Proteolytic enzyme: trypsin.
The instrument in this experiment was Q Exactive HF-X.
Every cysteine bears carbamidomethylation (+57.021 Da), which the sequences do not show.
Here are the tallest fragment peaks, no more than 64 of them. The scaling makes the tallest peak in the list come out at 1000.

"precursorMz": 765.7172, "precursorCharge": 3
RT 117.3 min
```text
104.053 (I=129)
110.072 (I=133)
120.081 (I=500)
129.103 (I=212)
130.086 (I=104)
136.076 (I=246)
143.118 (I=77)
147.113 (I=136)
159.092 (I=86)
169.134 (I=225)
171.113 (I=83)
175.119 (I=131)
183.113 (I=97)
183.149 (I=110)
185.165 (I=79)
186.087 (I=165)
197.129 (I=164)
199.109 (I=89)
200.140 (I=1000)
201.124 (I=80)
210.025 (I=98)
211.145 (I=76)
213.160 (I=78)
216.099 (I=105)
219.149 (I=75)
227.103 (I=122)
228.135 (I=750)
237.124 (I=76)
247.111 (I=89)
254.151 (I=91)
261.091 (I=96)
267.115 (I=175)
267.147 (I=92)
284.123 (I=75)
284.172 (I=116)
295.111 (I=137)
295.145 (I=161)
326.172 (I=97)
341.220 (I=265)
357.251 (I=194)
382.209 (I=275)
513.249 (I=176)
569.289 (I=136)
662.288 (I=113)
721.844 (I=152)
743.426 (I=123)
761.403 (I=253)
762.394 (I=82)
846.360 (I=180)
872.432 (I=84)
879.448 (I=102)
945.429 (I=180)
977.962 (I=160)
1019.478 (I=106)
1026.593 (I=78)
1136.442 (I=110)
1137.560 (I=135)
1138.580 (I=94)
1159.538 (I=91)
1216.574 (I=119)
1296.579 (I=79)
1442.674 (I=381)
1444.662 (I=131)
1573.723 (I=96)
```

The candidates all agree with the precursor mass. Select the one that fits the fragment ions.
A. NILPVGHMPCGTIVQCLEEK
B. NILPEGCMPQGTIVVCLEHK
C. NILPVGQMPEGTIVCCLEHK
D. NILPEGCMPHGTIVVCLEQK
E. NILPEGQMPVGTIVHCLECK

C.

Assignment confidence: 0.99
Assignments: [(104.053, "imm. M"), (110.072, "imm. H"), (129.103, "y1-H2O"), (130.086, "y1-NH3"), (147.113, "y1"), (200.140, "a2"), (228.135, "b2"), (254.151, "PVG internal"), (267.147, "y2-NH3"), (284.123, "PEG internal"), (284.172, "y2"), (341.220, "b3"), (382.209, "PVGQ internal"), (513.249, "PVGQM internal"), (721.844, "y12 2+"), (846.360, "y6"), (945.429, "y7"), (977.962, "y17 2+"), (1216.574, "y10"), (1442.674, "y12"), (1573.723, "y13")]